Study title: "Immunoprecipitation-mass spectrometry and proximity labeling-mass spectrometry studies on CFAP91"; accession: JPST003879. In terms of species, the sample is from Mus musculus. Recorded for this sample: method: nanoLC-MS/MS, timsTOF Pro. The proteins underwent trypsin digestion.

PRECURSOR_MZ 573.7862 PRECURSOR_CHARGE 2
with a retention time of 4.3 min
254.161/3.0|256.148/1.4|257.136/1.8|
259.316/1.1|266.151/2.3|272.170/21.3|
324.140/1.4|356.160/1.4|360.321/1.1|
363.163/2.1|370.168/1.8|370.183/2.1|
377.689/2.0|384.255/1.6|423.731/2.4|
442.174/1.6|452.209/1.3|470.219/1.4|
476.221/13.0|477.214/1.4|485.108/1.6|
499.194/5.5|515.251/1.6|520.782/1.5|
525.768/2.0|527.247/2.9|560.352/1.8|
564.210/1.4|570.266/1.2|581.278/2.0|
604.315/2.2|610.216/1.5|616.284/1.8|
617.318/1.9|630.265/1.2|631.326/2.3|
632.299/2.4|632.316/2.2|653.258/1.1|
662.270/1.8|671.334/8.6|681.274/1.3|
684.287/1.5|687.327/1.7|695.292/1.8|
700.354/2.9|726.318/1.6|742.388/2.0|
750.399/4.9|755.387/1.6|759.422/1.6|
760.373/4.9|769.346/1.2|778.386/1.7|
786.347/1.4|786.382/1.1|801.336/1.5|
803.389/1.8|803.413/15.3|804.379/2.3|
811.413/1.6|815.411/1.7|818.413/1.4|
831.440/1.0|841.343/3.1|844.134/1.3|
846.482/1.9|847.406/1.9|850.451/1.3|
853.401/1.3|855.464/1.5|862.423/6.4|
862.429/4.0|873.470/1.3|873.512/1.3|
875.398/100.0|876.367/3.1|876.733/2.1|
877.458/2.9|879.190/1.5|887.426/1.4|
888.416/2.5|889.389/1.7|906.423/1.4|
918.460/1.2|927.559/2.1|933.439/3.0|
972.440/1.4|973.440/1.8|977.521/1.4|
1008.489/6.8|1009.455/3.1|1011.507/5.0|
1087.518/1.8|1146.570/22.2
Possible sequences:
* (+57.02)-RFDGVQDPR - 65%
Precursor neutral mass: 1145.558 Da
Interpreted peaks:
y2-H2O: 254.161
y2: 272.170
y3-NH3: 370.168
b3: 476.221
y4: 515.251
a5: 604.315
b5: 632.316
y6: 671.334
b6: 760.373
y7-NH3: 769.346
y7: 786.382
a7: 847.406
b7: 875.398
y8: 933.439
b8: 972.440